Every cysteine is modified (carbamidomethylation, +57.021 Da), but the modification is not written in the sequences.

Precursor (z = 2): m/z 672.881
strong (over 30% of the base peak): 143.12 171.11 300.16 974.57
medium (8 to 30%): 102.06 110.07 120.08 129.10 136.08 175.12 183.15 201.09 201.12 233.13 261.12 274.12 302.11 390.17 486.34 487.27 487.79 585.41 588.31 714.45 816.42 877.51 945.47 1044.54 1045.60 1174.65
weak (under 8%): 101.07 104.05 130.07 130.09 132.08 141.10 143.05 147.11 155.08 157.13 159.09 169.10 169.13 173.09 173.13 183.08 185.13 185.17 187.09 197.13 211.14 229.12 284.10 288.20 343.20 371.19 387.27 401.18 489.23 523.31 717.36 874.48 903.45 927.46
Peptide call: GLEAPYEVVVLR - confident
PTMs: none
Theoretical neutral mass: 1343.7449 Da
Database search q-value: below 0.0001
Order not fixed by the main ion series: G1-L2
Peak assignments: E immonium 102.06; Y immonium 136.08; AP-CO internal 141.10; a2 143.12; AP internal 169.10; b2 171.11; EA-CO internal 173.09; y1 175.12; EA-H2O internal 183.08; EA internal 201.09; EV-CO internal 201.12; EV internal 229.12; PY-CO internal 233.13; PY internal 261.12; y2 288.20; b3 300.16; a4 343.20; b4 371.19; y3 387.27; PYE internal 390.17; y4 486.34; y8²⁺ 487.79; PYEV internal 489.23; y9²⁺ 523.31; y5 585.41; y6 714.45; y7 877.51; y8 974.57; y9 1045.60; y10 1174.65
Apparently also in the isolation window: DWVEVETPWGK/2 at m/z 673.33, with y1 147.11; b2 302.11; b3 401.18; y4 487.27; y5 588.31; y6 717.36; y7 816.42; y8 945.47; y9 1044.54

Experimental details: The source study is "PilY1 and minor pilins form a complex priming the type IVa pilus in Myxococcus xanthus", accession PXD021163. Biological source: Myxococcus xanthus DK 1622. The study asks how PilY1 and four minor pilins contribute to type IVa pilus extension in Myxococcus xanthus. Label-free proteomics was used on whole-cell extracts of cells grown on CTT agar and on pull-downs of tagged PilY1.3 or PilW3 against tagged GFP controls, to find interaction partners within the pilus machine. Conditions of this sample: strain: DK1622 derivative. Digestion of the proteins employed trypsin. Spectrometer: Q Exactive.